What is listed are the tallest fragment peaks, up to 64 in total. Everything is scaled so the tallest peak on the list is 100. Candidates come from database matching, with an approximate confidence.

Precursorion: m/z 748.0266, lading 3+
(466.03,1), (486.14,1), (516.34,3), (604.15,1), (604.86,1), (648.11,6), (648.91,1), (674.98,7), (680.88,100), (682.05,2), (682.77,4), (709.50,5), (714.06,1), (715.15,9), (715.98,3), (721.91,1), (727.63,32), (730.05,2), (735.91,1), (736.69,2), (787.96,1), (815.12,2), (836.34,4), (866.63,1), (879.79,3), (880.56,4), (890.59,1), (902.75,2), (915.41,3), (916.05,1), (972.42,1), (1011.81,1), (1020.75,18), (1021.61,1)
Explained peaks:
516.34  y4
680.88  y18(3+)
715.15  precursor-98(3+)
815.12  b16-98(2+)
836.34  y14(2+)
879.79  y15(2+)
915.41  y16(2+)
1020.75  y18(2+)
Proposed peptide: TTPLASPS[+79.9663]LSPGRSLT[+79.9663]PPFR, 30%; TTPLASPSLS[+79.9663]PGRSLT[+79.9663]PPFR, 20%; TTPLAS[+79.9663]PSLSPGRSLT[+79.9663]PPFR, 15%; TTPLASPS[+79.9663]LSPGRS[+79.9663]LTPPFR, 10%
The fragments leave the site open.

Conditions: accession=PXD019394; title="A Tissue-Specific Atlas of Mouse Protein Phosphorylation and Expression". Species of origin: Mus musculus. The sample: run type: fraction series; material: testis; extract: phosphopeptides, SCX-IMAC enrichment; fraction: 4. Protein cleavage by trypsin. Fragment spectra were generated by CID and measured on LTQ Orbitrap. Fragments were measured at unit resolution, so match them within 0.5 m/z.